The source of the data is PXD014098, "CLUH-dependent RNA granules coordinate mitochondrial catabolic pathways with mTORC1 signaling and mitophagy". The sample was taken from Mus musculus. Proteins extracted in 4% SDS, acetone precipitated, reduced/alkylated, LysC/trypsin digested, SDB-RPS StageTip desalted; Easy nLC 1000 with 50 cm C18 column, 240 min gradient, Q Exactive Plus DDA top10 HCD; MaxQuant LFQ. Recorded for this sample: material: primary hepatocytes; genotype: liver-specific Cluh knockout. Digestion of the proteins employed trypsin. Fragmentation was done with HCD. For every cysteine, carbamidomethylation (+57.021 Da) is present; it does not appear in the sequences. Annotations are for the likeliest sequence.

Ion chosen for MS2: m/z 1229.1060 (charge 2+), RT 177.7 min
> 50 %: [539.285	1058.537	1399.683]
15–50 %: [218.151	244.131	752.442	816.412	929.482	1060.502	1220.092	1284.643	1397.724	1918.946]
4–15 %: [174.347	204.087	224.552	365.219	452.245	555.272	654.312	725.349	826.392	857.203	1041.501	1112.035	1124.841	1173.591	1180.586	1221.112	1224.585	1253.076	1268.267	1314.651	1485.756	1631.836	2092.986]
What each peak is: y2 = 218.15, y3 = 365.22, y4 = 452.25, y5 = 539.29, y6 = 654.31, y7 = 725.35, b6 = 816.41, y8 = 826.39, b7 = 929.48, b8-17 = 1041.50, b8 = 1058.54, y10 = 1060.50, y19^2 = 1112.04, y11 = 1173.59, parent-18^2 = 1220.09, b10 = 1284.64, b11 = 1397.72, y13 = 1399.68, b13 = 1631.84, b16 = 1918.95, b18 = 2092.99
Candidate: SFYRYVLEPEISFTADSSFAK
Match confidence: 99%
Modified residues: none
Calculated mass: 2456.1900 Da
Precursor error: +3.0 ppm
Cleavages seen: 13 of 20
Taxon: Mus musculus